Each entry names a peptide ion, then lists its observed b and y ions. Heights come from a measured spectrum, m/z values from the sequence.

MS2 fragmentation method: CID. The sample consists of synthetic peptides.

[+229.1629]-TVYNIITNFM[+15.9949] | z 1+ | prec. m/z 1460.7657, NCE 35
1295.720/1.00 (b9)
1148.651/0.55 (b8)
1130.555/0.21 (y9)
1034.608/0.45 (b7)
1031.487/0.02 (y8)
933.561/0.91 (b6)
820.477/0.72 (b5)
707.393/0.45 (b4)
593.350/0.11 (b3)
430.286/0.03 (b2)

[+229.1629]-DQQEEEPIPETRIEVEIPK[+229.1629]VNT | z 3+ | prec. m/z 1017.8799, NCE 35
1854.053/0.05 (y14)
1526.910/0.02 (y11)
1424.674/0.30 (b10)
1409.766/0.03 (b20 2+)
1370.809/0.08 (y10)
1354.221/0.59 (y21 2+)
1295.632/0.08 (b9)
1257.725/0.05 (y9)
1226.163/0.02 (y19 2+)
1198.579/0.35 (b8)
1181.602/0.11 (b18 2+)
1161.641/0.18 (y18 2+)
1133.076/0.23 (b17 2+)
1128.683/0.12 (y8)
1097.120/0.15 (y17 2+)
1085.495/0.03 (b7)
1076.534/0.38 (b16 2+)
1032.599/0.44 (y16 2+)
1029.614/0.05 (y7)
988.442/0.41 (b6)
984.072/0.44 (y15 2+)
962.479/0.50 (b14 2+)
927.530/0.41 (y14 2+)
900.572/0.20 (y6)
897.957/0.29 (b13 2+)
879.004/0.05 (y13 2+)
859.399/0.32 (b5)
841.415/0.11 (b12 2+)
814.483/1.00 (y12 2+)
787.488/0.55 (y5)
763.959/0.14 (y11 2+)
730.357/0.17 (b4)
690.435/0.03 (y4)
685.908/0.03 (y10 2+)
629.366/0.02 (y9 2+)
601.314/0.06 (b3)
564.845/0.02 (y8 2+)
473.256/0.06 (b2)
345.721/0.05 (y4 2+)
345.197/0.38 (b1)

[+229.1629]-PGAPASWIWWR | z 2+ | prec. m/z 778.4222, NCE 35
1381.725/0.11 (b10)
1229.621/0.10 (y10)
1195.646/0.23 (b9)
1172.600/0.08 (y9)
1101.563/1.00 (y8)
1009.567/0.46 (b8)
1004.510/0.04 (y7)
933.473/0.08 (y6)
896.483/0.27 (b7)
846.441/0.05 (y5)
710.403/0.11 (b6)
660.362/0.06 (y4)
623.371/0.10 (b5)
615.314/0.02 (y10 2+)
552.334/0.02 (b4)
551.285/0.01 (y8 2+)
547.278/0.09 (y3)
455.282/0.53 (b3)
423.724/0.01 (y5 2+)
384.244/0.32 (b2)
361.198/0.04 (y2)
327.223/0.04 (b1)

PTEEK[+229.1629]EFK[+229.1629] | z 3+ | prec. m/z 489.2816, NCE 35
684.892/0.47 (y7 2+)
652.387/0.24 (y3)
634.369/1.00 (y6 2+)
569.847/0.39 (y5 2+)
545.785/0.16 (b7 2+)
523.344/0.41 (y2)
505.326/0.34 (y4 2+)
472.250/0.66 (b6 2+)
457.193/0.31 (b4)
407.729/0.52 (b5 2+)
376.276/0.43 (y1)
328.150/0.05 (b3)
199.108/0.10 (b2)

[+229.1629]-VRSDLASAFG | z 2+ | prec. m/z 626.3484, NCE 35
1029.589/0.25 (b8)
958.552/0.05 (b7)
923.458/0.04 (y9)
871.520/0.09 (b6)
800.483/0.04 (b5)
687.399/0.14 (b4)
588.832/0.94 (b9 2+)
572.372/0.06 (b3)
565.298/0.05 (y6)
515.298/1.00 (b8 2+)
485.340/0.02 (b2)
479.780/0.25 (b7 2+)
462.233/0.05 (y9 2+)
436.264/0.08 (b6 2+)
400.745/0.04 (b5 2+)
381.177/0.01 (y4)
329.239/0.02 (b1)
223.108/0.08 (y2)

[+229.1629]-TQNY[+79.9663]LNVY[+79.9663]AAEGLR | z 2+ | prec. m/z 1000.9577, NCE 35
1826.797/0.18 (b13)
1713.712/0.42 (b12)
1670.698/0.03 (y13)
1656.691/0.19 (b11)
1542.639/0.15 (y12)
1527.648/0.16 (b10)
1456.611/0.13 (b9)
1428.596/0.20 (y11)
1385.574/0.18 (b8)
1185.566/0.28 (y10)
1142.544/0.37 (b7)
1072.482/0.31 (y9)
1043.476/0.25 (b6)
958.439/0.69 (y8)
929.433/1.00 (b5)
859.371/0.64 (y7)
835.852/0.10 (y13 2+)
816.349/0.31 (b4)
771.823/0.23 (y12 2+)
714.802/0.09 (y11 2+)
616.341/0.27 (y6)
593.287/0.03 (y10 2+)
573.319/0.22 (b3)
545.304/0.22 (y5)
474.267/0.28 (y4)
459.276/0.11 (b2)
430.189/0.04 (y7 2+)
345.224/0.24 (y3)
331.218/0.05 (b1)
288.203/0.26 (y2)

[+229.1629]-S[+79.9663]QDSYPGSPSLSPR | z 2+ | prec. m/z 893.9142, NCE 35
1612.709/0.06 (b13)
1515.657/0.08 (b12)
1428.625/0.02 (b11)
1390.660/0.04 (y13)
1315.541/0.04 (b10)
1262.601/0.07 (y12)
1228.508/0.04 (b9)
1147.574/0.33 (y11)
1131.456/0.07 (b8)
1060.542/0.13 (y10)
1044.424/0.03 (b7)
987.402/0.04 (b6)
897.479/0.07 (y9)
800.426/1.00 (y8)
743.405/0.13 (y7)
727.286/0.13 (b4)
656.373/0.20 (y6)
640.254/0.31 (b3)
631.804/0.05 (y12 2+)
574.291/0.05 (y11 2+)
559.320/0.05 (y5)
530.775/0.07 (y10 2+)
525.227/0.03 (b2)
472.288/0.03 (y4)
449.243/0.02 (y9 2+)
400.717/0.01 (y8 2+)
397.169/0.04 (b1)
359.204/0.06 (y3)
272.172/0.04 (y2)

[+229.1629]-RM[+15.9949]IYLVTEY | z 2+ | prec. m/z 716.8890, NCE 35
1021.607/0.23 (b6)
922.538/0.08 (b5)
626.352/1.00 (b8 2+)
561.831/0.23 (b7 2+)
511.240/0.23 (y4)
461.773/0.08 (b5 2+)

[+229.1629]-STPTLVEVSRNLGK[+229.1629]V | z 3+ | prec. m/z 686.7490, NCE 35
1329.805/0.03 (y10)
1230.737/0.04 (y9)
1143.646/0.04 (b9)
1101.694/0.03 (y8)
1056.614/0.10 (b8)
1002.626/0.04 (y7)
957.545/0.49 (b7)
915.594/0.64 (y6)
871.522/0.37 (y14 2+)
828.503/0.27 (b6)
820.998/1.00 (y13 2+)
792.451/0.04 (b13 2+)
772.472/0.09 (y12 2+)
763.941/0.07 (b12 2+)
759.493/0.31 (y5)
729.434/0.39 (b5)
721.948/0.06 (y11 2+)
707.399/0.12 (b11 2+)
665.406/0.36 (y10 2+)
650.377/0.30 (b10 2+)
645.450/0.24 (y4)
616.350/0.24 (b4)
551.351/0.54 (y8 2+)
532.366/0.39 (y3)
515.303/0.03 (b3)
501.816/0.09 (y7 2+)
475.344/0.10 (y2)
458.301/0.03 (y6 2+)
418.250/0.19 (b2)
317.202/0.12 (b1)

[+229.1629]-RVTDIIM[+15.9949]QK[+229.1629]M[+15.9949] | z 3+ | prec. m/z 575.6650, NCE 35
1024.573/0.11 (y6)
927.582/0.14 (b6)
911.489/0.06 (y5)
814.498/0.11 (b5)
798.405/0.14 (y4)
780.471/0.11 (b9 2+)
701.414/0.06 (b4)
670.362/0.06 (y9 2+)
651.370/0.11 (y3)
601.842/0.08 (b8 2+)
537.813/0.33 (b7 2+)
523.311/0.17 (y2)
512.790/0.06 (y6 2+)
464.295/0.50 (b6 2+)
456.248/0.03 (y5 2+)
407.753/0.22 (b5 2+)
399.706/0.14 (y4 2+)
351.211/1.00 (b4 2+)
326.189/0.08 (y3 2+)

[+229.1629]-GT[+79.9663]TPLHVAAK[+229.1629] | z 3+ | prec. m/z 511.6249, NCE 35
916.449/0.02 (b6)
779.390/0.19 (b5)
754.477/0.02 (y5)
666.306/0.04 (b4)
617.418/0.61 (y4)
579.299/0.11 (b9 2+)
569.253/0.05 (b3)
543.781/0.21 (b8 2+)
533.335/0.30 (y8 2+)
518.350/1.00 (y3)
482.811/0.17 (y7 2+)
468.206/0.14 (b2)
458.728/0.97 (b6 2+)
447.313/0.47 (y2)
434.284/0.02 (y6 2+)
377.742/0.22 (y5 2+)
376.276/0.26 (y1)
309.213/0.02 (y4 2+)